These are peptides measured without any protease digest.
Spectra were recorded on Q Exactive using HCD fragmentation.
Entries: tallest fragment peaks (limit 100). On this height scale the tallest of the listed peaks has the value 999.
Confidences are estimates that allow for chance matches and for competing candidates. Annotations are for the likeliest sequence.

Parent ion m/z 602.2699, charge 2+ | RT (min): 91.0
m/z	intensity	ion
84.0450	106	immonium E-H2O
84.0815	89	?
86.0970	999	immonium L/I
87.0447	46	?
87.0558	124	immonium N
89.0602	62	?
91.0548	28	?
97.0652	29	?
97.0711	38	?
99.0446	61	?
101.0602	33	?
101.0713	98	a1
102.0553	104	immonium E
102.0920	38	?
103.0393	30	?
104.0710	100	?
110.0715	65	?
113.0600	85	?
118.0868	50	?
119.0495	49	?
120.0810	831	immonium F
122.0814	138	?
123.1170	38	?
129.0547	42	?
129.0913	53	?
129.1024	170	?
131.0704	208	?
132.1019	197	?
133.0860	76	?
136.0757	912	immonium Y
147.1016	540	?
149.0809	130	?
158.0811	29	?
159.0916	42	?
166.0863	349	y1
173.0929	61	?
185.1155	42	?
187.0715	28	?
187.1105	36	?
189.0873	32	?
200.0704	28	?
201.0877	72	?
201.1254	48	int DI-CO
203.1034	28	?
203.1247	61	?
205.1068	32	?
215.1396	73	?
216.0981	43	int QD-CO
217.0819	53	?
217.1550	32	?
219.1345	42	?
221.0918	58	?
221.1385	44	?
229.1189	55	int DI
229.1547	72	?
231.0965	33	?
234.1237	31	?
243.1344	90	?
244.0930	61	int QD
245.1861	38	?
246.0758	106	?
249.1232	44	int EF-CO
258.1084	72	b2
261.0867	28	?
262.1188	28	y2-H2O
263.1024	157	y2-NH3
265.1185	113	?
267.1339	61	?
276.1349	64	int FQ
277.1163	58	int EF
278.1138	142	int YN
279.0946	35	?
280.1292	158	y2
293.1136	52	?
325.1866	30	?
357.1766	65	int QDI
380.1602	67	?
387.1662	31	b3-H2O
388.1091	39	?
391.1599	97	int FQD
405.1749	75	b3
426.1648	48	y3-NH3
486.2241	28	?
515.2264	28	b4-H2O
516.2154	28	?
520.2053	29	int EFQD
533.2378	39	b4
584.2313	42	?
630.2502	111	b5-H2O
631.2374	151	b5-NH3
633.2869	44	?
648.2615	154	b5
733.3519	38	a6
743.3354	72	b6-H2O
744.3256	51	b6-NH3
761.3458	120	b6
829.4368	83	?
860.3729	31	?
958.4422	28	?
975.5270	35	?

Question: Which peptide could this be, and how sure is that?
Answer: QEFQDIYNF (secure)